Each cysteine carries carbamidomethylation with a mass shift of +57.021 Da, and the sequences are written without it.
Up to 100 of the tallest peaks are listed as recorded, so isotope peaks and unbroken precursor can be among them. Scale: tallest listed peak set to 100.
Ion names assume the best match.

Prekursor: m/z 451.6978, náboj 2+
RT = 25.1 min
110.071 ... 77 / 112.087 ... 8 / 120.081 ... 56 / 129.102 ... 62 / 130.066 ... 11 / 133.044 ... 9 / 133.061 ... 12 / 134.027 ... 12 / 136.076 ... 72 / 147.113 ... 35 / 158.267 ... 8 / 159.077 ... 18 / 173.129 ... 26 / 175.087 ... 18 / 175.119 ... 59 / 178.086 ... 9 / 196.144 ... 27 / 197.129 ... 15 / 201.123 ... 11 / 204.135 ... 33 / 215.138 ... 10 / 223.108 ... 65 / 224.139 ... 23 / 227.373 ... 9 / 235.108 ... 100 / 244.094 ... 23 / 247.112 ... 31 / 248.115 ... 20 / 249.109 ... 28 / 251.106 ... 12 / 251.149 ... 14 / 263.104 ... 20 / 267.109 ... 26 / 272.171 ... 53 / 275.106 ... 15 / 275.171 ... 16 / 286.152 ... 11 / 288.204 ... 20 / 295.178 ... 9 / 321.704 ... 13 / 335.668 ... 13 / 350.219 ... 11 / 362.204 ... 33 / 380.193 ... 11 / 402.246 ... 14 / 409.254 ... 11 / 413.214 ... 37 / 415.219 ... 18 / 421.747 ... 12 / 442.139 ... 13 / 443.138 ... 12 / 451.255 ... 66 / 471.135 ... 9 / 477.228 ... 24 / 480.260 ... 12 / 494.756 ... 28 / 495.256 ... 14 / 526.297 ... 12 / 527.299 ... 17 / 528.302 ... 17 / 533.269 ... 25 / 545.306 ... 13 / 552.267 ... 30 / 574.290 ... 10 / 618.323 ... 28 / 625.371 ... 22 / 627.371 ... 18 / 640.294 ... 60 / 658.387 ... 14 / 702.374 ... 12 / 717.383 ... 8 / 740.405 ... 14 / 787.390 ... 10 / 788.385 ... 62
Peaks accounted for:
| m/z | ion |
|---|---|
| 120.081 | F immonium |
| 129.102 | y1-H2O |
| 136.076 | Y immonium |
| 147.113 | y1 |
| 204.135 | y2 |
| 235.108 | a2 |
| 263.104 | b2 |
| 275.171 | y3 |
| 362.204 | y4 |
| 477.228 | y5 |
| 640.294 | y6 |
Proposed sequence: DFYDSAGK 0.99
Modified residues: none
Monoisotopic mass: 901.3818 Da
Intensity explained: 28%
Backbone bonds with an ion: 6 of 7
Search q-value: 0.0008
Protein match: Lysosomal Pro-X carboxypeptidase (PRCP, P42785)
Position in protein: 487-494
Protein's organism: Homo sapiens

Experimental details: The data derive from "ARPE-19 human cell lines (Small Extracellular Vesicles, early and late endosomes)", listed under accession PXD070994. The sample material stems from Homo sapiens. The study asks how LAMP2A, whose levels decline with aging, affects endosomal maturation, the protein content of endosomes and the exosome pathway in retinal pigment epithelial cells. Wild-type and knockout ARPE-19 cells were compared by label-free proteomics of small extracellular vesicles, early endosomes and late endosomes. Protein digestion was performed with trypsin. MS instrument: Q Exactive HF.